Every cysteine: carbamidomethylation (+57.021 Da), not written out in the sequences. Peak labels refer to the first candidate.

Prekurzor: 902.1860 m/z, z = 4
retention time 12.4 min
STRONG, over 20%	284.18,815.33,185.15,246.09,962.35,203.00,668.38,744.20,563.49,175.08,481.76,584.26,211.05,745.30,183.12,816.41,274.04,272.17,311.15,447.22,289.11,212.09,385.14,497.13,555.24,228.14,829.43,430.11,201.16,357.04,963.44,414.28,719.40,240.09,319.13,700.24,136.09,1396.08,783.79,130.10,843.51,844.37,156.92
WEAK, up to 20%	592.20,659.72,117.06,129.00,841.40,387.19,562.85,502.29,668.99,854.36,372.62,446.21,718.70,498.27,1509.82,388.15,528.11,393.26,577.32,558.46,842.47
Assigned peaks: {"y1": 175.08, "y4": 497.13, "y5": 584.26, "y6": 744.20, "y6^2+": 372.62, "y7": 815.33, "y8": 962.35, "y8^2+": 481.76, "y9^2+": 563.49, "y11^2+": 668.38, "y12^2+": 718.70, "b2": 203.00, "b4": 430.11, "b3-H2O": 284.18, "a3": 274.04, "b26^2+ or y26^2+": 1396.08, "immonium Y": 136.09, "y8 isotope": 963.44}
Call: TTVQCLLDSGADINRPNVSGATPLYFACSHGQR
Certainty: good, 90%
Modified residues: only the fixed ones | Elemental formula: C152H241N47O51S2 | Monoisotopic mass: 3604.7151 Da | Error: -0.1 ppm | Measured neutral mass: 3604.715 Da | Stretches of unproven order: V3-Q4, C5-A21, P23-L24, H30-Q32

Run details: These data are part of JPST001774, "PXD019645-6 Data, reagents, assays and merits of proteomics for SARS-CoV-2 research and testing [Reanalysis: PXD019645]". Proteins were subjected to digestion with trypsin. Acquired on Orbitrap Fusion Lumos. MS2 resolution: low (0.5 m/z tolerance).